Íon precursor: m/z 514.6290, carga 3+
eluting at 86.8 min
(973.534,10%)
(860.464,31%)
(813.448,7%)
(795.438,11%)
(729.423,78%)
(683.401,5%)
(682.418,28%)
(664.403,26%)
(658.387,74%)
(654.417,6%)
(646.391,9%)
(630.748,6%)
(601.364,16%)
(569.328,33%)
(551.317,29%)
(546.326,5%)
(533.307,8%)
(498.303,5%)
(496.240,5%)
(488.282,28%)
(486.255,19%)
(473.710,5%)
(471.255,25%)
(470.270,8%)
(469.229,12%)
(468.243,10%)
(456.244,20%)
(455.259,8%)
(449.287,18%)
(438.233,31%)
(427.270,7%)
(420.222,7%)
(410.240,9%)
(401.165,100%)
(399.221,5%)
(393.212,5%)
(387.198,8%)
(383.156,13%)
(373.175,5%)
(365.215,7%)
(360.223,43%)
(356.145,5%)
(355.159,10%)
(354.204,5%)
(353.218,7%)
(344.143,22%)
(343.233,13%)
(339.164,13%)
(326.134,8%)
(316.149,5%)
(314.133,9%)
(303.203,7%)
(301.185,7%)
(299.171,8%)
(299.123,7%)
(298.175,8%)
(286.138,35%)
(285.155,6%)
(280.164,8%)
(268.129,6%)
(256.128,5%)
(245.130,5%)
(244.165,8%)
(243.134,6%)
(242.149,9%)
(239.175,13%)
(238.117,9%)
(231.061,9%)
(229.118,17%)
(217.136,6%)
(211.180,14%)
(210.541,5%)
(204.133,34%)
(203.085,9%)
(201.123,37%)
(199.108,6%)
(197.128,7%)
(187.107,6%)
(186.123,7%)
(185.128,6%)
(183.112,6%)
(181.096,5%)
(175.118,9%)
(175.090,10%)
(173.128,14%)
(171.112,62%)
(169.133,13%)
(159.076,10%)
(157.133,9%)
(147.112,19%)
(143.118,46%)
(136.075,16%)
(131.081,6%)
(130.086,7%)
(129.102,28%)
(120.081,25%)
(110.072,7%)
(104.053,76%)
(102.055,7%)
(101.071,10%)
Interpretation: TGPTVILMAGLQGVGK (0.99)
Modified residues: none; Formula: C68H120N18O20S; Calculated mass: 1540.8647 Da; Intensity explained: 63%; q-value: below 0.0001; Order not fixed by the main ion series: T1-G2, T4-V5
Matched peaks: 147.112: y1 | 204.133: y2 | 303.203: y3 | 360.223: y4 | 488.282: y5 | 601.364: y6 | 301.185: y6++ | 658.387: y7 | 729.423: y8 | 365.215: y8++ | 860.464: y9 | 159.076: b2 | 256.128: b3 | 456.244: b5 | 569.328: b6 | 682.418: b7 | 813.448: b8 | 129.102: y1-H2O | 130.086: y1-NH3 | 186.123: y2-H2O | 187.107: y2-NH3 | 471.255: y5-NH3 | 683.401: y14-H2O++ | 238.117: b3-H2O | 339.164: b4-H2O | 438.233: b5-H2O | 551.317: b6-H2O | 664.403: b7-H2O | 795.438: b8-H2O | 131.081: a2 | 654.417: a7 | 143.118: internal GL-CO | 171.112: internal GL | 173.128: internal TV-CO | 175.090: internal MA-CO | 181.096: internal PT-H2O | 183.112: internal TV-H2O | 199.108: internal PT | 201.123: internal TV | 203.085: internal MA | 217.136: internal LM-CO | 242.149: internal LQ | 245.130: internal LM | 280.164: internal PTV-H2O | 285.155: internal QGV | 298.175: internal PTV | 299.171: internal GLQ | 101.071: Q immonium | 104.053: M immonium

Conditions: The origin of the sample is Marchantia polymorpha. Recorded for this sample: run type: fraction series; material: thallus with rhizoids; pooled conditions: Tak-1, Tak-2, Mpfer-1, Mpmri-1; extract: strong cation exchange fractionation; fraction: SCX fraction 8. Peptides were produced with trypsin as the protease. Acquired on Q Exactive Plus with HCD.